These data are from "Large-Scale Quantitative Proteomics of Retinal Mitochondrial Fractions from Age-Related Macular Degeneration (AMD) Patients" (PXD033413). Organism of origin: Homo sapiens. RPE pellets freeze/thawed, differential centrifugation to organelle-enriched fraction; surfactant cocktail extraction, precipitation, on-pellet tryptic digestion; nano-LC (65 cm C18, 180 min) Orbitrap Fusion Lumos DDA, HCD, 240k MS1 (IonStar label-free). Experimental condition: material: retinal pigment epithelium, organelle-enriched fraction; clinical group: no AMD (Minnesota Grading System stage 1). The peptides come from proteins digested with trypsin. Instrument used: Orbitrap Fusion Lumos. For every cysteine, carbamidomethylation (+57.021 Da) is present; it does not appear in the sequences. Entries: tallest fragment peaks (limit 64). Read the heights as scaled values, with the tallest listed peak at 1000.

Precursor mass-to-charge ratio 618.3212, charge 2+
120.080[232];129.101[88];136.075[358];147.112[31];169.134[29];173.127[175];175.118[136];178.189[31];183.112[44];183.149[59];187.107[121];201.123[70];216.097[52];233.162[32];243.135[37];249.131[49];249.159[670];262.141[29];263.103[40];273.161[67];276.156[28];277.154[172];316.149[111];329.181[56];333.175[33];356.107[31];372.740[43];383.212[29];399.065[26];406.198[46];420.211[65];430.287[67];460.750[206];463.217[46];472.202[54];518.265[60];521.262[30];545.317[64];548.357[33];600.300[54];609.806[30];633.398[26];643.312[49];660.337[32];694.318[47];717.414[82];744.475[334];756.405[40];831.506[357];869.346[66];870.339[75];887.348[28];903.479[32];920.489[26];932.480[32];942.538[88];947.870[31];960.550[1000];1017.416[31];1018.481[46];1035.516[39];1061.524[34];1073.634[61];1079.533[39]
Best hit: SLDFLDDVRR - very strong, 99%
Mods: none
Molecular formula: C53H86N16O18
Error: -2.2 ppm
From protein: Signal peptidase complex catalytic subunit SEC11A (SEC11A, P67812)
Species: Homo sapiens
Neutral mass: 1234.628 Da
Specificity: one end was not made by the enzyme
Order taken from the database: S1-L2, V8-R9
What each peak is:
ion	m/z
immonium F	120.080
a2+	173.127
y1+	175.118
b2-H2O+	183.112
b2+	201.123
b3+	316.149
y3+	430.287
y7++	460.750
b4+	463.217
y8++	518.265
y4+	545.317
prec-NH3++	609.806
y5-NH3+	643.312
y5+	660.337
y6-NH3+	756.405
y7+	920.489
y8-NH3+	1018.481
y8+	1035.516
b9+	1061.524